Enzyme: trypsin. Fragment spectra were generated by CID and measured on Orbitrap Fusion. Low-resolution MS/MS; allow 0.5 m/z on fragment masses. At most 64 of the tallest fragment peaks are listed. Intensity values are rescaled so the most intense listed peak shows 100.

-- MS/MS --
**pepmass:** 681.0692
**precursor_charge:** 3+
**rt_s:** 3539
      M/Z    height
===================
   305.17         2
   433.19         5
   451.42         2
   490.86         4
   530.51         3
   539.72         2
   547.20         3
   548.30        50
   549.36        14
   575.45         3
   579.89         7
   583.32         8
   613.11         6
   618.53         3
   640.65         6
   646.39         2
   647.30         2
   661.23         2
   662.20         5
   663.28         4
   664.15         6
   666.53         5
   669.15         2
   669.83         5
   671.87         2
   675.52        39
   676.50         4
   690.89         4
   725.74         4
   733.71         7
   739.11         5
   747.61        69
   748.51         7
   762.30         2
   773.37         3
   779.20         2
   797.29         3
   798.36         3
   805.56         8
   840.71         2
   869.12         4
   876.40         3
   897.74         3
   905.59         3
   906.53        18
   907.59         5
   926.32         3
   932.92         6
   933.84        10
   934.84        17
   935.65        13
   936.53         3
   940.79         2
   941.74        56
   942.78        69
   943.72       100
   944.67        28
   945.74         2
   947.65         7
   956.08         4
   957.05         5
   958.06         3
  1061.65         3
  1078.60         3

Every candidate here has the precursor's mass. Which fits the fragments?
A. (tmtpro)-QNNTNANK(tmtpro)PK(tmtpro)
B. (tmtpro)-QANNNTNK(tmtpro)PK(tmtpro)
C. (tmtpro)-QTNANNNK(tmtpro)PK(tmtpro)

A ((tmtpro)-QNNTNANK(tmtpro)PK(tmtpro)).

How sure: confident
Ion assignments:
mz,ion
451.42,y1
547.20,b2
548.30,y2
549.36,y2 isotope
583.32,y5^2
661.23,b3
690.89,y7^2
747.61,b8^2
762.30,b4
876.40,b5
1061.65,b7